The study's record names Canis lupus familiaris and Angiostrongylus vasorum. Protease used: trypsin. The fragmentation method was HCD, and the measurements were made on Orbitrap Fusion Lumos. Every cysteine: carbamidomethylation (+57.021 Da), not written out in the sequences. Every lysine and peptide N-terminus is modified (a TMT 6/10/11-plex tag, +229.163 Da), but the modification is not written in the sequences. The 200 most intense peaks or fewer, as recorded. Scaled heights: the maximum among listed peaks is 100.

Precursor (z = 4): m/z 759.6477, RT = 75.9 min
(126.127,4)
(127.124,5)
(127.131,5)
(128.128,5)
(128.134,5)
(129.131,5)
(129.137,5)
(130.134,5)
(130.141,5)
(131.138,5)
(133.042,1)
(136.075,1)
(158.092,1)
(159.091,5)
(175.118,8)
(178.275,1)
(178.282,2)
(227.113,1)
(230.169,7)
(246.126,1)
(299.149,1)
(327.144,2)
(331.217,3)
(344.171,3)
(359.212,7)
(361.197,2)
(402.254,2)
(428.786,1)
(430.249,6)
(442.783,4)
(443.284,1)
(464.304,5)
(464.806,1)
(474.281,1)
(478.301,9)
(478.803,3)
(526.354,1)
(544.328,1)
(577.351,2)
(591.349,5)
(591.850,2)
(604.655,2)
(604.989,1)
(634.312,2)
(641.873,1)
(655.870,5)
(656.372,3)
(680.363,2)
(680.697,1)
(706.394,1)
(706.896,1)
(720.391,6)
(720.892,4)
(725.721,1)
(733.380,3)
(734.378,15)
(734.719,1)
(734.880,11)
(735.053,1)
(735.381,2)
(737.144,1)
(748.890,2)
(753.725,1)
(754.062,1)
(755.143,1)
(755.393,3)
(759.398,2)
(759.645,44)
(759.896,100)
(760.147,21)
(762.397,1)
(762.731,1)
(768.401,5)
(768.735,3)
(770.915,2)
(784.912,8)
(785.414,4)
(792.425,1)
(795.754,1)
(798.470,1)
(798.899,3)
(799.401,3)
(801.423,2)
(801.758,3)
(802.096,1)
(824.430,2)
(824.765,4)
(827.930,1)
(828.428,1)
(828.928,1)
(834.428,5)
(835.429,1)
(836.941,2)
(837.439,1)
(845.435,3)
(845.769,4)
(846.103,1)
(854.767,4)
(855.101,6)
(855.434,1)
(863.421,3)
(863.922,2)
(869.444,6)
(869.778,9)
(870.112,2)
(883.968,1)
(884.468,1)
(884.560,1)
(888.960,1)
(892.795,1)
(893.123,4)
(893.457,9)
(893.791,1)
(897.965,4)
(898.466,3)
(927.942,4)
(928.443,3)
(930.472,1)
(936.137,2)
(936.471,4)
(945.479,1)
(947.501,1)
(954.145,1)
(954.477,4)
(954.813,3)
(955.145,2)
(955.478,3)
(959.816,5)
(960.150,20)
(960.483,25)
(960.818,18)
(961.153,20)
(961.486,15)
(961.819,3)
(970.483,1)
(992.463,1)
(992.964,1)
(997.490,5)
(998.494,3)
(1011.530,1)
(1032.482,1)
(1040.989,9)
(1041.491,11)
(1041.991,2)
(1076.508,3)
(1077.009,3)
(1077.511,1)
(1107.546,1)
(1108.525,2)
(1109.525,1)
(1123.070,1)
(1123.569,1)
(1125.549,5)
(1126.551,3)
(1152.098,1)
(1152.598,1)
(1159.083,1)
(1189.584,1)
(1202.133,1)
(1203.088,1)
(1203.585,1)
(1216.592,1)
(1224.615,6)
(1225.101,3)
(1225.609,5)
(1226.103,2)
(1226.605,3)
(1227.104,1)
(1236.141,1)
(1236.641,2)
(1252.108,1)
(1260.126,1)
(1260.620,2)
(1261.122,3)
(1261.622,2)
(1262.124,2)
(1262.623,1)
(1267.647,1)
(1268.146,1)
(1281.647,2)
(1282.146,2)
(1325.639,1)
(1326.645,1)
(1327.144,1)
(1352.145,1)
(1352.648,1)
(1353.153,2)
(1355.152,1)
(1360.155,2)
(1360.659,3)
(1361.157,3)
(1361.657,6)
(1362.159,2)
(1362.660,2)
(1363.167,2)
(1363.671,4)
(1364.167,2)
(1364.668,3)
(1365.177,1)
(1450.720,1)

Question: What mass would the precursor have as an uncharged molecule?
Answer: Multiplying (m/z − 1.00728) by 4 gives a neutral mass of 3034.562 Da.

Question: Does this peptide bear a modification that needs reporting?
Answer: No, there is none to report.

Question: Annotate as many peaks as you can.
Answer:
- tag reporter, 126.127
- tag reporter, 127.124
- tag reporter, 127.131
- tag reporter, 128.128
- tag reporter, 128.134
- tag reporter, 129.131
- tag reporter, 129.137
- tag reporter, 130.134
- tag reporter, 130.141
- tag reporter, 131.138
- C(cam) immonium, 133.042
- Y immonium, 136.075
- y1-NH3, 158.092
- W immonium, 159.091
- y1, 175.118
- cleaved tag, 230.169
- a1, 331.217
- y2-NH3, 344.171
- b1, 359.212
- y2, 361.197
- a2, 402.254
- b2, 430.249
- b4++, 442.783
- b4++ 13C, 443.284
- y3, 474.281
- b5++, 478.301
- b5++ 13C, 478.803
- internal APK, 526.354
- b7++, 591.349
- b7++ 13C, 591.850
- b12+++, 604.655
- b12+++ 13C, 604.989
- y4, 634.312
- b8++, 655.870
- b8++ 13C, 656.372
- b14+++, 680.363
- b14+++ 13C, 680.697
- b9++, 720.391
- b9++ 13C, 720.892
- y5, 733.380
- y11++, 734.378
- y11++ 13C, 734.880
- y11++ 13C2, 735.381
- parent-H2O++++, 755.143
- parent-NH3++++, 755.393
- parent++++, 759.645
- parent++++ 13C, 759.896
- parent++++ 13C2, 760.147
- b16+++, 768.401
- b16+++ 13C, 768.735
- b10++, 784.912
- b10++ 13C, 785.414
- y12++, 798.899
- y12++ 13C, 799.401
- b17+++, 801.423
- b17+++ 13C, 801.758
- b17+++ 13C2, 802.096
- y6, 834.428
- y6 13C, 835.429
- b18+++, 854.767
- b18+++ 13C, 855.101
- b18+++ 13C2, 855.434
- y13++, 863.421
- y13++ 13C, 863.922
- y19+++, 869.444
- y19+++ 13C, 869.778
- y19+++ 13C2, 870.112
- b4, 884.560
- y20+++, 893.123
- y20+++ 13C, 893.457
- y20+++ 13C2, 893.791
- b12-NH3++, 897.965
- b12-NH3++ 13C, 898.466
- y14++, 927.942
- y14++ 13C, 928.443
- b13-NH3++, 947.501
- y15++, 992.463
- y15++ 13C, 992.964
- y7, 997.490
- y7 13C, 998.494
- b14-NH3++, 1011.530
- y16-NH3++, 1032.482
- y16++, 1040.989
- y16++ 13C, 1041.491
- y16++ 13C2, 1041.991
- y17++, 1076.508
- y17++ 13C, 1077.009
- y17++ 13C2, 1077.511
- y8-H2O, 1107.546
- y8-NH3, 1108.525
- y8-NH3 13C, 1109.525
- y8, 1125.549
- y8 13C, 1126.551
- b16++, 1152.098
- b16++ 13C, 1152.598
- y9, 1224.615
- y9 13C, 1225.609
- y9 13C2, 1226.605
- b18++, 1281.647
- b18++ 13C, 1282.146
- y11-NH3, 1450.720

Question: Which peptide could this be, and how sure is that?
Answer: EAPKAPEEEESRVQYTVCIWR
Certainty: firm, 99%
Also possible: none